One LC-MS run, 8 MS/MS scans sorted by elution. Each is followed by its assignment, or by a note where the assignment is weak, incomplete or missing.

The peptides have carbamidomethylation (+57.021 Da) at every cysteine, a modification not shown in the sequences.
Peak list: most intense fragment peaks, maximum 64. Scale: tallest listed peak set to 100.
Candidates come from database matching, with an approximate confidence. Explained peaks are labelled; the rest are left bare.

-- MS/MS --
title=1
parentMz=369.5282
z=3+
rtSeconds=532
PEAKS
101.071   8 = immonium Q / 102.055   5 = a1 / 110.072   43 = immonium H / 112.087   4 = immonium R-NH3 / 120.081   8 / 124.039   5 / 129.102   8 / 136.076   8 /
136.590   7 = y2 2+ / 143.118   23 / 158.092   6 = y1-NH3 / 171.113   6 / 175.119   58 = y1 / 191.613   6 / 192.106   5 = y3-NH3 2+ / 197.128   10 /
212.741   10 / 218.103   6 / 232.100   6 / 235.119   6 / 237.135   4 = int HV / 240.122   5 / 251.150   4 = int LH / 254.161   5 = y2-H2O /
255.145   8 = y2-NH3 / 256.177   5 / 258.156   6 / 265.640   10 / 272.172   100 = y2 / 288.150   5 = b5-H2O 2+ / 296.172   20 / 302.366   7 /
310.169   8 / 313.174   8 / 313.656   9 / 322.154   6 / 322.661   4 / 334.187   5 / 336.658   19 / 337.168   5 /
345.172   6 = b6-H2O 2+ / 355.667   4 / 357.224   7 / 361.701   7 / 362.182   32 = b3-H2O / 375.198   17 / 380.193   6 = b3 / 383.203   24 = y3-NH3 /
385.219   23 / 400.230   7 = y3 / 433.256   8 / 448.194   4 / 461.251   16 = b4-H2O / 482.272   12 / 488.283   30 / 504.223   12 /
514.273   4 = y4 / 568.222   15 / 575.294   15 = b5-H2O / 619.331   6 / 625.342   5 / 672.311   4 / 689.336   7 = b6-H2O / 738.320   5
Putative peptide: ELHVNNQPR (confidence 0.99)

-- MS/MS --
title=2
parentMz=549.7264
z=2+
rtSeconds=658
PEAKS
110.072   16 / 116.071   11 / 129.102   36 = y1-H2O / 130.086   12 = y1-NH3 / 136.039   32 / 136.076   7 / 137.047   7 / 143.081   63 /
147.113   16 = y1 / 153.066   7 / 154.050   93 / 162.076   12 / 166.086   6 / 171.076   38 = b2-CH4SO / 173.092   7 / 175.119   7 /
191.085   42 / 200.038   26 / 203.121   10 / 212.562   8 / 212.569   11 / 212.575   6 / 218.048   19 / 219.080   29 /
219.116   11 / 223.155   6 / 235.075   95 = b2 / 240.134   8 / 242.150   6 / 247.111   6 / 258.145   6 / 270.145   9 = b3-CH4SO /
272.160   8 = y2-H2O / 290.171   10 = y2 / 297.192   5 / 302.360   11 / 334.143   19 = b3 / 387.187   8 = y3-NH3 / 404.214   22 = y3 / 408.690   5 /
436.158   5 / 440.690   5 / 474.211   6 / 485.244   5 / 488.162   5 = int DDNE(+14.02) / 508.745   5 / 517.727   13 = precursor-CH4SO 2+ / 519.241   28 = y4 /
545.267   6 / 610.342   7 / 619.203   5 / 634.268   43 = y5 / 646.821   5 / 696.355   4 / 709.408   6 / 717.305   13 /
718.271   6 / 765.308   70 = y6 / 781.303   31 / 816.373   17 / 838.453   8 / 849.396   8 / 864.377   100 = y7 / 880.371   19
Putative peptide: SM(+15.99)VMDDNE(+14.02)K (confidence 0.90)

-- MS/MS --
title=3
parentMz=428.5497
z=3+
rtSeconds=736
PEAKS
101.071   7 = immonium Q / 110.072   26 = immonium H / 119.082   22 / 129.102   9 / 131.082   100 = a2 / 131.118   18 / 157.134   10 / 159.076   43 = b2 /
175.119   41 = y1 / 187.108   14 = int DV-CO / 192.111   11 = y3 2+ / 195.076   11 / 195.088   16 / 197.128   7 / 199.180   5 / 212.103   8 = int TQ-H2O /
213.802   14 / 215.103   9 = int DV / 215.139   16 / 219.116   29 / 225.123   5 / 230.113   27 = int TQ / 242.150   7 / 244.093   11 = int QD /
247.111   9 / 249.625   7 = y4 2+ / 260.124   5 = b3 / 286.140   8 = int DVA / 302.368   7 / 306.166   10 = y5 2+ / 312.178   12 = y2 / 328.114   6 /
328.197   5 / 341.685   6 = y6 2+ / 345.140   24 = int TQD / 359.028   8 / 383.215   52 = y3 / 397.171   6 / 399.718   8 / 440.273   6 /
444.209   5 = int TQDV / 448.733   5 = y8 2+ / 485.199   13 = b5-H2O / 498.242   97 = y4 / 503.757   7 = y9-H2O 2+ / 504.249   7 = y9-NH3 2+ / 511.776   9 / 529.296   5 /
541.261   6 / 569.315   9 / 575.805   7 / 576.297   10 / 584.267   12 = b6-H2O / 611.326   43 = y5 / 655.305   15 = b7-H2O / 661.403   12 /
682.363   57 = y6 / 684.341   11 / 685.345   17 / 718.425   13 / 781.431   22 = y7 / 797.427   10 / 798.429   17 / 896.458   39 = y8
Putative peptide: SATQDVAIDAHR (confidence 0.99)

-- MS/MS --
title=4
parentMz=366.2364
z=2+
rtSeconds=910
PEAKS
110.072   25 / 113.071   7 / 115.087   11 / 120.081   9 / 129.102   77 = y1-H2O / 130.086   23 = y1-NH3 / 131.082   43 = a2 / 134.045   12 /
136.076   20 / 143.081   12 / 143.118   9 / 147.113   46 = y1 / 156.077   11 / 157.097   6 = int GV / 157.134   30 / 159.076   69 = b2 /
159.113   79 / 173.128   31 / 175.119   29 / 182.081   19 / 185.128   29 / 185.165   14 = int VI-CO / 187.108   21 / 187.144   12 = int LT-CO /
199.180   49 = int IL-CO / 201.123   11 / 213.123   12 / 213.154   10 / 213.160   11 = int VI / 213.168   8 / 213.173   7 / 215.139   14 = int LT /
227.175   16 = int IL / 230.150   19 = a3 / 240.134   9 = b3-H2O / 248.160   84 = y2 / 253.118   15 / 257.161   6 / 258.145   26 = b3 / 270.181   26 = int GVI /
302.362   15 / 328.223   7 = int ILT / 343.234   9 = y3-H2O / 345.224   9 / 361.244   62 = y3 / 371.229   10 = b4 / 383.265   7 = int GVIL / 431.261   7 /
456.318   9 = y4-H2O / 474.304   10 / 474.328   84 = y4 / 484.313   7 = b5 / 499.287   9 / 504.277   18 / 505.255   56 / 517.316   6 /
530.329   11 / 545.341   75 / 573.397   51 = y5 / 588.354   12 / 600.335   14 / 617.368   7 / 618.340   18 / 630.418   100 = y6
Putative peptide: TGVILTK (confidence 0.99)

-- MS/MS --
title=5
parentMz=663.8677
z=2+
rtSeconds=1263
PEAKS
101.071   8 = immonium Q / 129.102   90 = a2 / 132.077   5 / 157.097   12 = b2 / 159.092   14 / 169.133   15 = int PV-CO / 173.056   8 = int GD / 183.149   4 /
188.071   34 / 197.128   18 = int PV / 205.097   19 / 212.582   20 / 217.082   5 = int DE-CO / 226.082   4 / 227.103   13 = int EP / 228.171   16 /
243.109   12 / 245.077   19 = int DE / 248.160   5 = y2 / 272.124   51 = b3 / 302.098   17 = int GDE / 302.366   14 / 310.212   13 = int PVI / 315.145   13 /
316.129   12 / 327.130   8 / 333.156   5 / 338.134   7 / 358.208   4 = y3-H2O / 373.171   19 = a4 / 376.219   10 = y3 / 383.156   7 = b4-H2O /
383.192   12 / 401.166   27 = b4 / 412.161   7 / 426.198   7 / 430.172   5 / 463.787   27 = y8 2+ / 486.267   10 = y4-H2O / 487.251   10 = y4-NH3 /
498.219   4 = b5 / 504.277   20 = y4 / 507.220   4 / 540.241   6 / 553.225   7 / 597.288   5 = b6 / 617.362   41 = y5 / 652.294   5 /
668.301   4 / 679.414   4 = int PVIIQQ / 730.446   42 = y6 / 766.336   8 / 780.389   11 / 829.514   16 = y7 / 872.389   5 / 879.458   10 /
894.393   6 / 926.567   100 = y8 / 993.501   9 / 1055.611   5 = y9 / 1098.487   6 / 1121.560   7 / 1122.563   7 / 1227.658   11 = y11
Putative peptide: VGDEPVIIQQTK (confidence 0.99)

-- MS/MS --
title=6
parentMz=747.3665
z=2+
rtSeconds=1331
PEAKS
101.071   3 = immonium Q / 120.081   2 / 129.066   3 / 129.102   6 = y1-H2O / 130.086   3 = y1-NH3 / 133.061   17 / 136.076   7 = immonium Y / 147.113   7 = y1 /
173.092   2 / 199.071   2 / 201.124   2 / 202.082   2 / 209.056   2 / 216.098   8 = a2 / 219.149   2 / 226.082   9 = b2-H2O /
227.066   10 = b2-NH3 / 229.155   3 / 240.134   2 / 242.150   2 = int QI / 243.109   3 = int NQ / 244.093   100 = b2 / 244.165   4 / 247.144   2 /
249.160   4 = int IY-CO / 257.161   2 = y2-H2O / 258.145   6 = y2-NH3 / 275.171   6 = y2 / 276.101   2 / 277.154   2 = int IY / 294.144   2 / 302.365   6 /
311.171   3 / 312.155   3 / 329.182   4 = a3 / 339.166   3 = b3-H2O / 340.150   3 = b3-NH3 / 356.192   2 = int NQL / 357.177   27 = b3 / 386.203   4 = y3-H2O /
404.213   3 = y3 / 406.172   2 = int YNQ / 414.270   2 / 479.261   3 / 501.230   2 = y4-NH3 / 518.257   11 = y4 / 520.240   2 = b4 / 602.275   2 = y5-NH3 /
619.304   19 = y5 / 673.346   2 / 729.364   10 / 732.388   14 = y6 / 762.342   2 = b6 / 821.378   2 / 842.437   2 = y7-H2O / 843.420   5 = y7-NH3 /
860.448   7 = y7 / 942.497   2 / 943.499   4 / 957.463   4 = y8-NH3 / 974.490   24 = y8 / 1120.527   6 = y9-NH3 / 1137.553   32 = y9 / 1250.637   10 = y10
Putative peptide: N(+0.98)QIYNQLTNEQK (confidence 0.70); NQ(+0.98)IYNQLTNEQK (confidence 0.25)

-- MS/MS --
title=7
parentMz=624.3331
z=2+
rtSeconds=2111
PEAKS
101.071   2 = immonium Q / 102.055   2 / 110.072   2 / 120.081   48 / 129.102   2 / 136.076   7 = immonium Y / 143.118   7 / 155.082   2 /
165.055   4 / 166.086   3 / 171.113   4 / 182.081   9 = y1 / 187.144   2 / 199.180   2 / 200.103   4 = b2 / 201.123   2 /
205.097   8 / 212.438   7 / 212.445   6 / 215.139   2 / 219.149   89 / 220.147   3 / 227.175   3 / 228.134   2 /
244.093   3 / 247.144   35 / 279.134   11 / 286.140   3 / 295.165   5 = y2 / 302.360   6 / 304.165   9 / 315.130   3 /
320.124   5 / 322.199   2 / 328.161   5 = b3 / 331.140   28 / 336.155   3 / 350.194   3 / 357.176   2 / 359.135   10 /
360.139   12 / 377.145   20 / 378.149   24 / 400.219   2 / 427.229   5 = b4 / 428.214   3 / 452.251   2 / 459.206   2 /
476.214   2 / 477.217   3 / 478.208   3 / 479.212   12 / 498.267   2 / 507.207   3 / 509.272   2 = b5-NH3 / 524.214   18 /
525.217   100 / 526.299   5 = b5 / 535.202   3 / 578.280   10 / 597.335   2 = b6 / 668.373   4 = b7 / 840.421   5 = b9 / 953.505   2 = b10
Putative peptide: AQQVVAAGDIIY (confidence 0.90)

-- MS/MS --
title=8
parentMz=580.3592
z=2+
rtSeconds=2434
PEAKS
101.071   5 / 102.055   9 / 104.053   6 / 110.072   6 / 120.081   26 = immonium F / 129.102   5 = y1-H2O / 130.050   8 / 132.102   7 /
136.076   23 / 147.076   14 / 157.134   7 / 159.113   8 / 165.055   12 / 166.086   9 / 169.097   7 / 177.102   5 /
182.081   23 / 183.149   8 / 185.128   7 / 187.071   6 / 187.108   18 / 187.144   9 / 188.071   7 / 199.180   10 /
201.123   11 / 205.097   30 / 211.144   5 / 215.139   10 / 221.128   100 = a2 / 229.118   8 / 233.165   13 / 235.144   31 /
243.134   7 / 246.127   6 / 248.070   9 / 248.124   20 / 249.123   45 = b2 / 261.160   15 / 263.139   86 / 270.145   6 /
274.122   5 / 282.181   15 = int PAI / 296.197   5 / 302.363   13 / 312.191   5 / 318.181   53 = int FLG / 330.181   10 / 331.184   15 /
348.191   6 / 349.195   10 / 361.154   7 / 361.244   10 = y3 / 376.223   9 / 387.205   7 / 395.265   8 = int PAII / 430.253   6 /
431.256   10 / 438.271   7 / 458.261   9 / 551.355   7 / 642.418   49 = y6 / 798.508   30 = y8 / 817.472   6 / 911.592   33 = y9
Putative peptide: TFLGVPAIITK (confidence 0.65); other (confidence 0.35)

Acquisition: Organism: Legionella pneumophila. enzyme=trypsin. For these measurements the instrument was Q Exactive and fragmentation was done by HCD.